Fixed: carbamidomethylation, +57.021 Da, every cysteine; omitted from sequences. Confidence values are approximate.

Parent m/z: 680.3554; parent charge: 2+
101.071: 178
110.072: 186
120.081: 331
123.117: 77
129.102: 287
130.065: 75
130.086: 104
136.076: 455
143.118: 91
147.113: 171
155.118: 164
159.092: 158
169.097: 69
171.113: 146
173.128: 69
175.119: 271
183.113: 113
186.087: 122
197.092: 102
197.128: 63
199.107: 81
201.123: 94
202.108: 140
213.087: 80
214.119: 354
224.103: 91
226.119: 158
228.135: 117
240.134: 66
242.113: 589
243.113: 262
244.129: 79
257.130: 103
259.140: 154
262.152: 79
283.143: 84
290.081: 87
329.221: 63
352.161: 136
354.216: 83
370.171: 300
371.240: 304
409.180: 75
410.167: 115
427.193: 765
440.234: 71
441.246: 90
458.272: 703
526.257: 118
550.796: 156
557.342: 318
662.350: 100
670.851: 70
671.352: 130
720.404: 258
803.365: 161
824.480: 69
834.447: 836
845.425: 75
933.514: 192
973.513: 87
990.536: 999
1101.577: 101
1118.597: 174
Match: (fo)-NVQGVNYVSPVR
Confidence: 0.80
Neutral mass: 1358.696 Da
Ion assignments:
101.071: 178 = imm Q
110.072: 186 = ?
120.081: 331 = ?
123.117: 77 = ?
129.102: 287 = ?
130.065: 75 = ?
130.086: 104 = ?
136.076: 455 = imm Y
143.118: 91 = ?
147.113: 171 = ?
155.118: 164 = ?
159.092: 158 = ?
169.097: 69 = ?
171.113: 146 = ?
173.128: 69 = ?
175.119: 271 = y1
183.113: 113 = ?
186.087: 122 = int(QG)
197.092: 102 = ?
197.128: 63 = int(PV)
199.107: 81 = ?
201.123: 94 = ?
202.108: 140 = ?
213.087: 80 = ?
214.119: 354 = a2
224.103: 91 = b2-18
226.119: 158 = ?
228.135: 117 = int(VQ)
240.134: 66 = ?
242.113: 589 = b2
243.113: 262 = ?
244.129: 79 = ?
257.130: 103 = ?
259.140: 154 = ?
262.152: 79 = ?
283.143: 84 = ?
290.081: 87 = ?
329.221: 63 = ?
352.161: 136 = b3-18
354.216: 83 = y3-17
370.171: 300 = b3
371.240: 304 = y3
409.180: 75 = b4-18
410.167: 115 = b4-17
427.193: 765 = b4
440.234: 71 = ?
441.246: 90 = y4-17
458.272: 703 = y4
526.257: 118 = b5
550.796: 156 = y10-18^2
557.342: 318 = y5
662.350: 100 = ?
670.851: 70 = ?
671.352: 130 = p-18^2
720.404: 258 = y6
803.365: 161 = b7
824.480: 69 = ?
834.447: 836 = y7
845.425: 75 = ?
933.514: 192 = y8
973.513: 87 = y9-17
990.536: 999 = y9
1101.577: 101 = y10-17
1118.597: 174 = y10

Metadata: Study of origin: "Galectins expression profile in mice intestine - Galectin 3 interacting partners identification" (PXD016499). Species of origin: Mus musculus. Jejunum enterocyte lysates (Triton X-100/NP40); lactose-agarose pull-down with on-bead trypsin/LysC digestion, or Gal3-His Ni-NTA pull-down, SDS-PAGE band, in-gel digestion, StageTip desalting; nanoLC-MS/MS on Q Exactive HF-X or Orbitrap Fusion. The sample: strain: C57BL/6; material: jejunum enterocytes. Protein cleavage by trypsin. Fragmentation mode: HCD.